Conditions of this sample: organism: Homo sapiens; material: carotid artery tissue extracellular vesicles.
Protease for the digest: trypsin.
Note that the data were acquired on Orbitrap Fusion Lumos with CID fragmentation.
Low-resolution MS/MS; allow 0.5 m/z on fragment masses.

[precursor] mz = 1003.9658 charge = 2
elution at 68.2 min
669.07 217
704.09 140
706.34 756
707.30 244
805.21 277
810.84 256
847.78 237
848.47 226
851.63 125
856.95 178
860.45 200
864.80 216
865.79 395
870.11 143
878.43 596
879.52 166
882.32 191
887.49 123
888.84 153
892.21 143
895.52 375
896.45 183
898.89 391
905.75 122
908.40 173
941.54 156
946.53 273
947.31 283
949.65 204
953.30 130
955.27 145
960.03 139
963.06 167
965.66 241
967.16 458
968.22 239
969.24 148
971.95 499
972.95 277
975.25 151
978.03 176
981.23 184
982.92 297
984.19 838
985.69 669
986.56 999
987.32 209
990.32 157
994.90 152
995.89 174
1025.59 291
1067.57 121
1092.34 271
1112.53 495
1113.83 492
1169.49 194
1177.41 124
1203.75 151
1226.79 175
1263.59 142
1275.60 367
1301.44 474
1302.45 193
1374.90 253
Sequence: LNEM(+31.99)IVYSFGDPSNNFK (prob. 0.35); or something else (prob. 0.65)
Neutral mass: 2005.917 Da
Ions assigned:
y6+: 706.34
y8+ +GD: 878.43
y9+ +F: 1025.59
y10+ +S: 1112.53
y11+ +Y: 1275.60
b7+: 895.52
b11+: 1301.44
y8-H2O+: 860.45
b10-NH3+: 1169.49
p-H2O++: 994.90
y6+ M+1: 707.30
y8+ M+1: 879.52
b7+ M+1: 896.45
b11+ M+1: 1302.45